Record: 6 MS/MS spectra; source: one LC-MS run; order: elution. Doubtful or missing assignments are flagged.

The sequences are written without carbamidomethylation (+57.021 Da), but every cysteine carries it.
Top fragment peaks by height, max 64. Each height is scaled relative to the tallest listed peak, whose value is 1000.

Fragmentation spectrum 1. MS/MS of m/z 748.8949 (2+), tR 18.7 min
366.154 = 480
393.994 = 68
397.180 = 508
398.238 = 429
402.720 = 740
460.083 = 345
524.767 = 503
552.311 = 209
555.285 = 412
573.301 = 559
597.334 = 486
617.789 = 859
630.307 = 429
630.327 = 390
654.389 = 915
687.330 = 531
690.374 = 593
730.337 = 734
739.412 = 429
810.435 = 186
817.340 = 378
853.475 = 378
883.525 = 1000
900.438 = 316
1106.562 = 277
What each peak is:
573.30 y7
630.33 y8
687.33 y9
900.44 y12
597.33 b7
739.41 b9
810.44 b10
555.29 y7-H2O
Candidates, best first:
* AQLAAAAAAAGGGGPAGSK (prob. 0.90)
Bond coverage: 5 of 18; Source protein: 3-methyl-2-oxobutanoate hydroxymethyltransferase (CHLRE_12g508550v5, A0A2K3D2Q6)

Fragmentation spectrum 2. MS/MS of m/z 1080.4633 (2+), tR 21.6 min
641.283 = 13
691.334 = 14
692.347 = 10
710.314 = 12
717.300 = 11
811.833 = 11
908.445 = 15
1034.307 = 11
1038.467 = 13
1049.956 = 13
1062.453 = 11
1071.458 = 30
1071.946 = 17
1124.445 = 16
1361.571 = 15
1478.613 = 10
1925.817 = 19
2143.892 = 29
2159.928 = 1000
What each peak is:
1361.57 y13
1925.82 y19
641.28 b6
710.31 b7-H2O
1071.46 precursor-H2O^2
1071.95 precursor-NH3^2
2159.93 precursor
Candidates, best first:
* AYFSATSAHTCTGDGNAMAAR (prob. 0.60)

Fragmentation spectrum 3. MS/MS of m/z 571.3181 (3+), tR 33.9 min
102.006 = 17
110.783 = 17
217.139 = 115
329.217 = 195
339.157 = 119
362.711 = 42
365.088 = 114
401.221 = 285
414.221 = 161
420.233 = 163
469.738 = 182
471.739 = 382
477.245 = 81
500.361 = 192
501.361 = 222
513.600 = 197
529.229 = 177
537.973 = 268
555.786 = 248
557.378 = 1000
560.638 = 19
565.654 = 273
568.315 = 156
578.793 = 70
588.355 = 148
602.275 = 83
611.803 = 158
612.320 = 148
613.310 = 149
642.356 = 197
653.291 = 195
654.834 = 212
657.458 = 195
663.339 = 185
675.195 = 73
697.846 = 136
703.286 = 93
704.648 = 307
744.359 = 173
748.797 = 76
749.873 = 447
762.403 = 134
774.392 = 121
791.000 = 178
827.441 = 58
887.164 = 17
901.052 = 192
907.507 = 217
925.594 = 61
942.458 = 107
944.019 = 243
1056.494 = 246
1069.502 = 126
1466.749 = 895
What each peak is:
500.36 y4
557.38 y5
329.22 b3
827.44 b9
414.22 b9^2
942.46 b10
471.74 b10^2
1056.49 b11
663.34 b14^2
654.83 b14-NH3^2
565.65 precursor-NH3^3
Candidates, best first:
* KSLGQGQAGDNVGLLVR (prob. 0.90)
Bond coverage: 7 of 16; Source protein: Elongation factor Tu (CHLRE_06g259150v5, A0A2K3DML6)

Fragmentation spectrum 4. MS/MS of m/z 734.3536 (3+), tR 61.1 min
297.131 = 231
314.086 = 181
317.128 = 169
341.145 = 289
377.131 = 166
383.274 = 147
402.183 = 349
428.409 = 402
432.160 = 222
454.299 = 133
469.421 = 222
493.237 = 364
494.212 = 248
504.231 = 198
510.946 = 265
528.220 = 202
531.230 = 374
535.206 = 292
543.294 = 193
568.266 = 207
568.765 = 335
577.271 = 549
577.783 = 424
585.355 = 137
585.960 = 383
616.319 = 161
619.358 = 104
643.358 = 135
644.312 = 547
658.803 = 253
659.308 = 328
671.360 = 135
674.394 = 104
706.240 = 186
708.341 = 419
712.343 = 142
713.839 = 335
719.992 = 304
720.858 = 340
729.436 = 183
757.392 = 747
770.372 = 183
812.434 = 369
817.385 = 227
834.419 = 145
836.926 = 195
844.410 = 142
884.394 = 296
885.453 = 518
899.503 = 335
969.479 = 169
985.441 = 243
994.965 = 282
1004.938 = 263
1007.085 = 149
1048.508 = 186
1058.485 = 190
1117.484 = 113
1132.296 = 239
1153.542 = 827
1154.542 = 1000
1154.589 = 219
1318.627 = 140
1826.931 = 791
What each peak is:
712.34 y6
884.39 y8
985.44 y9
493.24 y9^2
1153.54 y11
577.27 y11^2
658.80 y12^2
1826.93 y17
432.16 b4
531.23 b5
644.31 b6
757.39 b7
885.45 b8
1048.51 b9
568.27 y11-H2O^2
568.77 y11-NH3^2
713.84 y13-H2O^2
770.37 y14-H2O^2
317.13 int. VCG
659.31 y12^2 M+1
1154.54 y11 M+1
Candidates, best first:
* DVCGVLLQYPATDGSISDYK (prob. 0.99)
Bond coverage: 10 of 19; Source protein: Glycine cleavage system P protein (CHLRE_12g534800v5, A8IVM9)

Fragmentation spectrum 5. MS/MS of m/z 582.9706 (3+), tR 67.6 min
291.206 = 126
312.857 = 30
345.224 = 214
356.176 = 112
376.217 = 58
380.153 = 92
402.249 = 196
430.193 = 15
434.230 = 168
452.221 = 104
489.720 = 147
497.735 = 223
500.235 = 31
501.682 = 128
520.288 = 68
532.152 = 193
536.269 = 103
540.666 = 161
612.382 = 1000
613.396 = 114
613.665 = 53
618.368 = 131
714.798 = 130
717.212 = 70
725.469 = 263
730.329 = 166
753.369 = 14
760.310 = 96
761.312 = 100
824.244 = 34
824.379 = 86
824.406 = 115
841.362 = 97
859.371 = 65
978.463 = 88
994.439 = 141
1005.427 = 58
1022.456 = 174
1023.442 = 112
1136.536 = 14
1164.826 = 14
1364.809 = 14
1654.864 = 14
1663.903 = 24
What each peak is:
345.22 y3
402.25 y4
612.38 y6
725.47 y7
824.41 y15^2
452.22 b5
730.33 b7
859.37 b8
430.19 b8^2
1022.46 b9
841.36 b8-H2O
994.44 a9
Candidates, best first:
* VAGSHFMEYLPIGGLR (prob. 0.99)
Bond coverage: 8 of 15; Source protein: Aspartate aminotransferase (CHLRE_06g257950v5, A0A2K3DMH6)

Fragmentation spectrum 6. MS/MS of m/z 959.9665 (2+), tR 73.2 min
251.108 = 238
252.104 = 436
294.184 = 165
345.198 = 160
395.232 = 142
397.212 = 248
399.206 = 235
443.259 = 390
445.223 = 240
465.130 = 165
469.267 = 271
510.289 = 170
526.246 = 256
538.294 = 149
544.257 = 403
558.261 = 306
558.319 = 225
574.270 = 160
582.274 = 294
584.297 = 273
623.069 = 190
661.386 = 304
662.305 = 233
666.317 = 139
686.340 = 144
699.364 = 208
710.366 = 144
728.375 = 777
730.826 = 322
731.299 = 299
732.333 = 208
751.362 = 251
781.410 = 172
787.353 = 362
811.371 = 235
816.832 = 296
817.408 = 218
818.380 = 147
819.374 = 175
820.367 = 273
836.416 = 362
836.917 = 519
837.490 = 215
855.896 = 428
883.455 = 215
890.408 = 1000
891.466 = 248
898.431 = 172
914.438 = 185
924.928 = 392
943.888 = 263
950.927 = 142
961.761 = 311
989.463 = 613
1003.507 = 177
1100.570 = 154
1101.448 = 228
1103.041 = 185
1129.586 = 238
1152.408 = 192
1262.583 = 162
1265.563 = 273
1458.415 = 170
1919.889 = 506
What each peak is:
574.27 y8
732.33 y10
819.37 y11
890.41 y12
989.46 y13
1262.58 y16
728.38 b7
1100.57 b11
836.92 y20-H2O^2
710.37 b7-H2O
781.41 b8-H2O
Candidates, best first:
* IDLTDVAAMVASASGGGGGGGR (prob. 0.90)
Bond coverage: 7 of 21; Source protein: J domain-containing protein (CHLRE_06g308150v5, A0A2K3DRH3)

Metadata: The sample originates from Chlamydomonas reinhardtii. Experimental condition: material: purified mitochondria; extract: immunoprecipitation eluate. Proteins were digested with trypsin. These spectra were measured on Q Exactive.